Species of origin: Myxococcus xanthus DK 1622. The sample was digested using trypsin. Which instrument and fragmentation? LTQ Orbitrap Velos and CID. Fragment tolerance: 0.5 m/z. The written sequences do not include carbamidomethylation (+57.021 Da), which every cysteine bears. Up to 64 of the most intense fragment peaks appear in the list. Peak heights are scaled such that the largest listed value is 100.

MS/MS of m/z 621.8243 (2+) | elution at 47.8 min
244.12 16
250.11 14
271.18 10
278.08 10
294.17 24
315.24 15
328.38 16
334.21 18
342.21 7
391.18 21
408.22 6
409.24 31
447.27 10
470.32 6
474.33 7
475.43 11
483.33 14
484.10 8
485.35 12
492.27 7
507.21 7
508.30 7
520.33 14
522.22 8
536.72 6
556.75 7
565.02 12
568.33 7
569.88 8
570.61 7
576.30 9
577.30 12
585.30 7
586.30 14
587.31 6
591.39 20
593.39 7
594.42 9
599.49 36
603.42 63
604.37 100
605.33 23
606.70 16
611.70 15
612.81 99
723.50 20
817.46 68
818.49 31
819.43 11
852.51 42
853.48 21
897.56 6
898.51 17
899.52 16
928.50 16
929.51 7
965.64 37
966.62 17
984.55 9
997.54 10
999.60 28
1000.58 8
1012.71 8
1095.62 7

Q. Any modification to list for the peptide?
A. No modifications to list.

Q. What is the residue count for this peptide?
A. A total of 11 residues.

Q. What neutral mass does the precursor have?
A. The neutral mass is 1241.634 Da, from (m/z − 1.00728) × 2.

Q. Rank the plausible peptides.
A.
- NYIETHGIAPK (very high, 99%)

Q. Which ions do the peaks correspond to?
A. 244.12 (y2), 315.24 (y3), 485.35 (y5), 723.50 (y7), 852.51 (y8), 965.64 (y9), 483.33 (y9++), 565.02 (y10++), 278.08 (b2), 391.18 (b3), 520.33 (b4), 408.22 (b7++), 928.50 (b8), 999.60 (b9), 474.33 (y9-H2O++), 603.42 (b5-H2O), 250.11 (a2), 492.27 (a4), 593.39 (a5), 612.81 (precursor-H2O++), 853.48 (y8 isotope), 929.51 (b8 isotope), 966.62 (y9 isotope), 1000.58 (b9 isotope)